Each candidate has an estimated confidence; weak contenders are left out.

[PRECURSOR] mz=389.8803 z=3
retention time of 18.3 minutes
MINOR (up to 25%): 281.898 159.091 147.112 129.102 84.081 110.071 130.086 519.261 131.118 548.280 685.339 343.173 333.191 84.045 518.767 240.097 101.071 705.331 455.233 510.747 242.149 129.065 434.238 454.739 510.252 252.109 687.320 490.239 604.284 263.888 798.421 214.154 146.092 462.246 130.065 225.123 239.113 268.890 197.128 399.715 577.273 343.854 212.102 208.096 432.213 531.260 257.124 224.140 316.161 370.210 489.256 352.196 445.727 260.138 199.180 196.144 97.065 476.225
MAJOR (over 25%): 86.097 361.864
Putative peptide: LQQLHNTWK (0.99)
PTMs: none | Explained intensity: 70% | Bonds covered: 7 of 8
Ions assigned: imm(L/I) (86.097), imm(W) (159.091), y(1) (147.112), y(1)-H2O (129.102), imm(K-NH3) (84.081), imm(H) (110.071), y(1)-NH3 (130.086), y(8)-NH3^2+ (519.261), y(4) (548.280), y(5) (685.339), y(5)^2+ (343.173), y(2) (333.191), imm(Q-NH3) (84.045), y(8)-H2O^2+ (518.767), imm(Q) (101.071), y(7)-NH3^2+ (455.233), b(2) (242.149), y(3) (434.238), y(7)-H2O^2+ (454.739), internal HN (252.109), y(6) (798.421), a(2) (214.154), b(2)-NH3 (225.123), y(6)^2+ (399.715), internal QQ (257.124), b(2)-H2O (224.140), y(2)-NH3 (316.161), b(3) (370.210), b(3)-H2O (352.196)

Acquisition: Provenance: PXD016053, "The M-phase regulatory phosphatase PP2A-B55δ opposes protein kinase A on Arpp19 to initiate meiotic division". This sample is of Xenopus laevis origin. The study asks which phosphatase dephosphorylates Arpp19 at serine 109 to release Xenopus oocytes from prophase arrest in response to progesterone, and identifies PP2A-B55δ. Proteomic analysis by LC-MS/MS was used in support of this work. The proteins had been digested by trypsin. Analysis was carried out on Q Exactive Plus.